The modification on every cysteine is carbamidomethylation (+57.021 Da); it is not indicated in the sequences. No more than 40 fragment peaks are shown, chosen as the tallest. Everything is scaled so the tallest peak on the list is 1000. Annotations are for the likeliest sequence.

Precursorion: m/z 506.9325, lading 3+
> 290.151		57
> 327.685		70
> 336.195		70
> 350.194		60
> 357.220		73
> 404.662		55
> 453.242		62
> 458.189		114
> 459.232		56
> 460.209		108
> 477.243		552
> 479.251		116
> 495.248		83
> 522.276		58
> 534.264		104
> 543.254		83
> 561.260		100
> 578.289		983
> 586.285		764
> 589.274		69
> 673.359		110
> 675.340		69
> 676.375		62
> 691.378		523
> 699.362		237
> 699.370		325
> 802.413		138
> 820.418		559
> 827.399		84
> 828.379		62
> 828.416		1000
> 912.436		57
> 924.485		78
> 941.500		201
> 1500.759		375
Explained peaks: y4 (477.24), y5 +T (578.29), y6 +L (691.38), y7 +E (820.42), b3 +KLN(+0.98) (357.22), b5 +ND (586.29), b6 +I (699.37), b6^2 (350.19), b7 +E (828.42), b8 +L (941.50), y4-H2O (459.23), y5-NH3 (561.26), y6-H2O (673.36), y7-H2O (802.41), b4-H2O (453.24), b8-NH3 (924.49), internal LN(+0.98)ND (458.19)
Best match: KLN(+0.98)NDIELTNSTR
Conf.: 60%
Not ruled out: KLNN(+0.98)DIELTNSTR, 35%

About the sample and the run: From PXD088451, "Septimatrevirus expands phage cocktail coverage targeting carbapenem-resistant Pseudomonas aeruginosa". The protease here was trypsin. The mass spectrometer was timsTOF HT.